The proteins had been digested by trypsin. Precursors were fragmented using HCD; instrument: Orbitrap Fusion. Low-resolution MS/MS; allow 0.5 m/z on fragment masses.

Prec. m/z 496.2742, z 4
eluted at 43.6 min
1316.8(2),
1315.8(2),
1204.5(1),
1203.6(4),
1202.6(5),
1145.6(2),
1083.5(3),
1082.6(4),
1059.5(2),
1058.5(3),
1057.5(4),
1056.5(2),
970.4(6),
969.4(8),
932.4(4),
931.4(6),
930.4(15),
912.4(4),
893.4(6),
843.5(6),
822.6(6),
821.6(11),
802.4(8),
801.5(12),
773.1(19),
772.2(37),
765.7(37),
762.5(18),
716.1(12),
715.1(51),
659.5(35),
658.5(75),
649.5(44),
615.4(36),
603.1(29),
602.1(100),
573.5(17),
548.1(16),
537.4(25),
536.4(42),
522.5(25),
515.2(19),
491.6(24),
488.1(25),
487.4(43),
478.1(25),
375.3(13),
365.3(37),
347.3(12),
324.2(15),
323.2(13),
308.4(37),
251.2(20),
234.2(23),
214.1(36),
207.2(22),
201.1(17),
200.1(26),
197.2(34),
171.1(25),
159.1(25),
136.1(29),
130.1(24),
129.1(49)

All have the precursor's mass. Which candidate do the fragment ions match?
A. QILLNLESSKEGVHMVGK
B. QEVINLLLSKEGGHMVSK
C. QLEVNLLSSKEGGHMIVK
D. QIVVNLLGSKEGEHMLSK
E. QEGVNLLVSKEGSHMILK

D (QIVVNLLGSKEGEHMLSK). b and y ions matched: 1 for A, 5 for B, 1 for C, 19 for D and 3 for E.

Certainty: 0.99
Assignments: 234.2 y2, 347.3 y3, 478.1 y4, 615.4 y5, 308.4 y5++, 801.5 y7, 930.4 y8, 1145.6 y10, 573.5 y10++, 1202.6 y11, 602.1 y11++, 1315.8 y12, 658.5 y12++, 715.1 y13++, 772.2 y14++, 515.2 y14+++, 821.6 y15++, 548.1 y15+++, 171.1 b3++, 129.1 y1-H2O, 912.4 y8-H2O, 323.2 b3-H2O, 324.2 b3-NH3, 536.4 b5-H2O, 762.5 b7-H2O, 214.1 a2, 649.5 b6-H2O or y12-H2O++, 802.4 y7 isotope, 931.4 y8 isotope, 1203.6 y11 isotope, 1316.8 y12 isotope